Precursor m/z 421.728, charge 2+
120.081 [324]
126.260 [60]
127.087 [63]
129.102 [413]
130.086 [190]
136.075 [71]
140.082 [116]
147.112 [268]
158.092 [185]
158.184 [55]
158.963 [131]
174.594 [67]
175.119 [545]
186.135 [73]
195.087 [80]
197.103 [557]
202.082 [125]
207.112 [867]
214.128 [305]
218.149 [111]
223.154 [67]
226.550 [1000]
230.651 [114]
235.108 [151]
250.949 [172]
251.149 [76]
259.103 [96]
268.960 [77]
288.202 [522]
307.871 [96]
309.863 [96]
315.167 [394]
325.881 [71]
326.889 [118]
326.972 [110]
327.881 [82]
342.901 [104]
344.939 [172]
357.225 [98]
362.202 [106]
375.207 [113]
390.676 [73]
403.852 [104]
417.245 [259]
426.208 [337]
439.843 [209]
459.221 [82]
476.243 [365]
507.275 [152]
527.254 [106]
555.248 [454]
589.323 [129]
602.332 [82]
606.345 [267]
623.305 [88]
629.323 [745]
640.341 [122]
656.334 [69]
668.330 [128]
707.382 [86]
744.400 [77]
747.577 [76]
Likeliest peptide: GRDPEIR (likely, 70%) / GRPDEIR (unlikely, 10%)
The order of two neighbouring residues is in doubt.
Measured neutral mass: 841.441 Da
Ion assignments, taking the likeliest candidate:
158.092	y1-NH3
175.119	y1
186.135	a2
197.103	b2-NH3
214.128	b2
288.202	y2
315.167	y5++
417.245	y3
426.208	b4
527.254	a5
555.248	b5
629.323	y5
640.341	a6
668.330	b6

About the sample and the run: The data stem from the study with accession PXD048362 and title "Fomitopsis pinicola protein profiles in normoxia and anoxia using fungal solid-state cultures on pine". organism=Fomitopsis pinicola. Digest: trypsin. Measurements were performed with Orbitrap Exploris 480 as the instrument.